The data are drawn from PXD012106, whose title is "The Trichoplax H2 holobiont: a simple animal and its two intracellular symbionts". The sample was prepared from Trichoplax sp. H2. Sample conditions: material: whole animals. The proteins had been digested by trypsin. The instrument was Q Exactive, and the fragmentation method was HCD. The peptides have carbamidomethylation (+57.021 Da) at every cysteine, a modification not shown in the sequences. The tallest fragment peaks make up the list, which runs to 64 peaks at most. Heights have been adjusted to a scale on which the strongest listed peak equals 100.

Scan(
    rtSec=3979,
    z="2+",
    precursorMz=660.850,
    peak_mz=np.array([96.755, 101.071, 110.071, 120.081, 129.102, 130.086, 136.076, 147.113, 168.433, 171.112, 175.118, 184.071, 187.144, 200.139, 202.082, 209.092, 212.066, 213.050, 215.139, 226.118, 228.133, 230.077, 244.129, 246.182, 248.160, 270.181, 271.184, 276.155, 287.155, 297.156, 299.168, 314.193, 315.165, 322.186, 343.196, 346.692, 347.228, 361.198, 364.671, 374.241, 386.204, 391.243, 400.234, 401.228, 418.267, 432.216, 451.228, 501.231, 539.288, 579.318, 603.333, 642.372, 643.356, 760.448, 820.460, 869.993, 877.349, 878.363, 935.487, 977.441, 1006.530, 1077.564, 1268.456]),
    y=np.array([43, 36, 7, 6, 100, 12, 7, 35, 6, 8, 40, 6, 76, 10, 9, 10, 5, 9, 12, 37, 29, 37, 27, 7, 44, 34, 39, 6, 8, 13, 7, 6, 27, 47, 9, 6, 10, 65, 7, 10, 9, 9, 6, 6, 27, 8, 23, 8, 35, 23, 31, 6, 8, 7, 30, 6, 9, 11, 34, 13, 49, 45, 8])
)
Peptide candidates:
1. DKAADQLKEFR: 99%
Molecular formula: C57H93N17O19
Matched intensity: 39%
Cleavages seen: 9 of 10
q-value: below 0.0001
Observed mass: 1319.685 Da
What each peak is:
175.118 → y1
322.186 → y2
451.228 → y3
579.318 → y4
820.460 → y6
935.487 → y7
1006.530 → y8
1077.564 → y9
539.288 → y9^2
603.333 → y10^2
244.129 → b2
315.165 → b3
386.204 → b4
501.231 → b5
226.118 → b2-H2O
297.156 → b3-H2O
101.071 → imm(Q)
120.081 → imm(F)